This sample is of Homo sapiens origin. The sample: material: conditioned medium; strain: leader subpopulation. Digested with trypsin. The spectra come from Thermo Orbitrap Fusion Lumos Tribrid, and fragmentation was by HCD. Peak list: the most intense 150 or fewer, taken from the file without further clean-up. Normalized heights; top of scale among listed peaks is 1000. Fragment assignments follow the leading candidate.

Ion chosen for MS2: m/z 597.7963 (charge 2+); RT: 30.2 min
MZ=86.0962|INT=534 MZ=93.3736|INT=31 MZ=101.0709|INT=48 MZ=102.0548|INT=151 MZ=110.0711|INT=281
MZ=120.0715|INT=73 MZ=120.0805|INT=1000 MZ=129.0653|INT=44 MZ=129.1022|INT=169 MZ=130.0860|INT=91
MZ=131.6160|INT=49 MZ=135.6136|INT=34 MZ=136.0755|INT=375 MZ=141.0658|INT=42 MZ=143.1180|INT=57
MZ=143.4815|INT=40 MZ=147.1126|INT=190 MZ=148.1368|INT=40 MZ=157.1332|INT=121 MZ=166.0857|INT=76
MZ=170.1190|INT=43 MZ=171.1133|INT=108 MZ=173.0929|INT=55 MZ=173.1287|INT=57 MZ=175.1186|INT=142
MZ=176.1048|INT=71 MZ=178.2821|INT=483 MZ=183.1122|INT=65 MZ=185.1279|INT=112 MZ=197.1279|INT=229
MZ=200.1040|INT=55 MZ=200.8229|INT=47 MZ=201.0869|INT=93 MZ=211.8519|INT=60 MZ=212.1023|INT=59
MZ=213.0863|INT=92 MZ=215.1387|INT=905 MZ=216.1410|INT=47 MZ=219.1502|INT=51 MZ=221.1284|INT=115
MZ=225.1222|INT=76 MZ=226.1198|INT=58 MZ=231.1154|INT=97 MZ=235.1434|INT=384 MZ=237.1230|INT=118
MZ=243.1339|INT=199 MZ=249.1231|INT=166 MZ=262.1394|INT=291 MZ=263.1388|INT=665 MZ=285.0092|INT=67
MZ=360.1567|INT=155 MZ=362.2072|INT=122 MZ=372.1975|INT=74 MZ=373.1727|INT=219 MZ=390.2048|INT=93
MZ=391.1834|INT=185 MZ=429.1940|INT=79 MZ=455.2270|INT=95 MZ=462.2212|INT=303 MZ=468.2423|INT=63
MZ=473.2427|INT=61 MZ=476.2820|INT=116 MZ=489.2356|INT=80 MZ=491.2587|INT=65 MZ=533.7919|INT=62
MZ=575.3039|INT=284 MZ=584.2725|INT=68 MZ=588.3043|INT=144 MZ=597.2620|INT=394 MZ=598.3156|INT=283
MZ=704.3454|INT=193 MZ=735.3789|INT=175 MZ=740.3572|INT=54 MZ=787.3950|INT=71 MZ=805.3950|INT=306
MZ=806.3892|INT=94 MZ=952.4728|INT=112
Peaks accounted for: 147.1126 is y1 +K, 262.1394 is y2 +D, 391.1834 is y3 +E, 462.2212 is y4 +A, 575.3039 is y5 +L, 704.3454 is y6 +E, 805.3950 is y7 +T, 952.4728 is y8 +F, 243.1339 is b2 +EL, 390.2048 is b3 +F, 491.2587 is b4 +T, 129.1022 is y1-H2O, 130.0860 is y1-NH3, 373.1727 is y3-H2O, 787.3950 is y7-H2O, 225.1222 is b2-H2O, 372.1975 is b3-H2O, 473.2427 is b4-H2O, 102.0548 is a1, 215.1387 is a2, 362.2072 is a3, 157.1332 is internal LA-CO, 173.0929 is internal AE-CO, 185.1279 is internal LA, 201.0869 is internal AE, 221.1284 is internal FT-CO, 231.1154 is internal FT-H2O, 249.1231 is internal FT, 86.0962 is imm. L/I, 120.0805 is imm. F, 216.1410 is a2+i
First choice: ELFTELAEDK [very high, 99%]
Mods: none; Precursor error: -3.0 ppm; Intensity explained: 52%; Cleavages seen: 8 of 9; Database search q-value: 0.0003; Protein match: Heat shock protein HSP 90-alpha (HSP90AA1, P07900); Protein positions: 422-431; Protein's organism: Homo sapiens; Observed mass: 1193.578 Da; Peptide ends: one end was not made by the enzyme; Residues whose order the peaks leave open: E1-L2